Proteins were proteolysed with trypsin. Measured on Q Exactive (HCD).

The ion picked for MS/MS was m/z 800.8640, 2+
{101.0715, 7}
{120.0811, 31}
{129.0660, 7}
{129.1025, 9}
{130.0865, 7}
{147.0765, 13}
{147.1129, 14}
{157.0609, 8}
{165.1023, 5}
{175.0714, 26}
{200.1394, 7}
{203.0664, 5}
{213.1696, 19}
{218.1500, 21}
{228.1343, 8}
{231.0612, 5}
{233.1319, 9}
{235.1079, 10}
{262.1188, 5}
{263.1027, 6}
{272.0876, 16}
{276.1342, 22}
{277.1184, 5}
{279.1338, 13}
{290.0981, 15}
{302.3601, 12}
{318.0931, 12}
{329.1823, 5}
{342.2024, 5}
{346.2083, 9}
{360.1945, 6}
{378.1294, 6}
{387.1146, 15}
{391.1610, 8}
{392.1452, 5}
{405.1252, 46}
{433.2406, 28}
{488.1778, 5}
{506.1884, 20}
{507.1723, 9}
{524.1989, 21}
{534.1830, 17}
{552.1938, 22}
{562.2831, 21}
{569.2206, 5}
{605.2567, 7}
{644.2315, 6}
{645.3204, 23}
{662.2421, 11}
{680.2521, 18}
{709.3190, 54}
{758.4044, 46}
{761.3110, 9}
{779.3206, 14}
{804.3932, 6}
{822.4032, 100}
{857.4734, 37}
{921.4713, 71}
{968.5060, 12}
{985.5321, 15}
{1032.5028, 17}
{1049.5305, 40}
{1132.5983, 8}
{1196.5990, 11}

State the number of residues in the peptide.
Number of residues: 14.

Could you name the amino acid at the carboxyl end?
The residue is lysine (K).

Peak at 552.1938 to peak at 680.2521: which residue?
The step is 128.0583; glutamine (Q) has residue mass 128.0586 and matches it.

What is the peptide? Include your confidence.
1. SSDDFQVIM[+15.9949]ESQAK (confidence 0.99)

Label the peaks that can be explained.
101.0715: Q immonium, 120.0811: F immonium, 129.1025: y1-H2O, 130.0865: y1-NH3, 147.0765: a2, 147.1129: y1, 157.0609: b2-H2O, 175.0714: b2, 200.1394: y2-H2O, 203.0664: int(SD), 218.1500: y2, 228.1343: int(QV), 231.0612: int(DD), 235.1079: int(DF-CO), 263.1027: int(DF), 272.0876: b3-H2O, 276.1342: int(FQ), 290.0981: b3, 318.0931: int(SDD), 329.1823: y3-NH3, 346.2083: y3, 360.1945: int(VIM[+15.9949]), 378.1294: int(DDF), 387.1146: b4-H2O, 391.1610: int(DFQ), 405.1252: b4, 433.2406: y4, 506.1884: int(DDFQ), 524.1989: a5, 534.1830: b5-H2O, 552.1938: b5, 562.2831: y5, 645.3204: y6-CH4SO, 662.2421: b6-H2O, 680.2521: b6, 709.3190: y6, 758.4044: y7-CH4SO, 761.3110: b7-H2O, 779.3206: b7, 804.3932: y7-H2O, 822.4032: y7, 857.4734: y8-CH4SO, 921.4713: y8, 985.5321: y9-CH4SO, 1032.5028: y9-NH3, 1049.5305: y9, 1132.5983: y10-CH4SO, 1196.5990: y10

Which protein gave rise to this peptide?
Small ribosomal subunit protein uS14 (rpsN, Q5ZYN0), residues 33 to 46.

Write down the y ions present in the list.
y1, y2, y3, y4, y5, y6, y7, y8, y9 and y10.

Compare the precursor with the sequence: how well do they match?
Error +3.0 ppm vs. calculated m/z 800.8616.

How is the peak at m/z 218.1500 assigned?
The ion at m/z 218.1500 is y2, corresponding to the last 2 residues (AK), charge 1+.